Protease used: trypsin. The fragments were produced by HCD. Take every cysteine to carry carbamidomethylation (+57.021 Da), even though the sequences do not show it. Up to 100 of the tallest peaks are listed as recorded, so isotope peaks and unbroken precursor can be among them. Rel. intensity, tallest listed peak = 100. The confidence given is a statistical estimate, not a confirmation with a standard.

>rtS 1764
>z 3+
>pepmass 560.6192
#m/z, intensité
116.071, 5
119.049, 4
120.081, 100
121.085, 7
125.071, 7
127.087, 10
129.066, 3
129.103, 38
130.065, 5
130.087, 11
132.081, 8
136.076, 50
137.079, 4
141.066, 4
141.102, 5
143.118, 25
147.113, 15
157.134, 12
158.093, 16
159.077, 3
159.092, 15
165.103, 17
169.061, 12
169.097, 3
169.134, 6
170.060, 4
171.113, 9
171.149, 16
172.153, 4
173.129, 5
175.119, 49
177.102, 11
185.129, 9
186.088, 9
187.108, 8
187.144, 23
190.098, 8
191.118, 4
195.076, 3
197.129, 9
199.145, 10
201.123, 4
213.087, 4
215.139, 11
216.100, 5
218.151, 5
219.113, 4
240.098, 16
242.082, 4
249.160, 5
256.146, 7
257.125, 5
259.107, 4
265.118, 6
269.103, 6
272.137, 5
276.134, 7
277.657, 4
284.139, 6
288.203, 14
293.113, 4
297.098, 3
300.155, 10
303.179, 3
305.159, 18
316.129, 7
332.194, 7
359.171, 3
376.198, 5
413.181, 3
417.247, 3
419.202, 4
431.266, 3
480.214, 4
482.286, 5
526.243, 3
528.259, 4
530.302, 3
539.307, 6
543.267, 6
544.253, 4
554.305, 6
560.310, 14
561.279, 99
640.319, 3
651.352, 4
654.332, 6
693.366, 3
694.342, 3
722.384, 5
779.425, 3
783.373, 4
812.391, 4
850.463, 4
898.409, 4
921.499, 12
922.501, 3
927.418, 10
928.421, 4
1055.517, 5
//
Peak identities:
y1 +R: 175.119
y2 +I: 288.203
y3 +E: 417.247
y4 +H: 554.305
y4(2+): 277.657
y6 +EE: 812.391
y7 +D: 927.418
y8 +K: 1055.517
y8(2+): 528.259
b2 +VP: 197.129
y1-NH3: 158.093
y10-H2O(2+): 640.319
a2: 169.134
immonium W: 159.092
y7 M+1: 928.421
Best hit: VPWEIKDEEHEIR (0.99)
Mods: none
Molecular formula: C75H114N20O24
Precursor error: +2.5 ppm
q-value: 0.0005
Order not fixed by the main ion series: V1-P2, W3-I5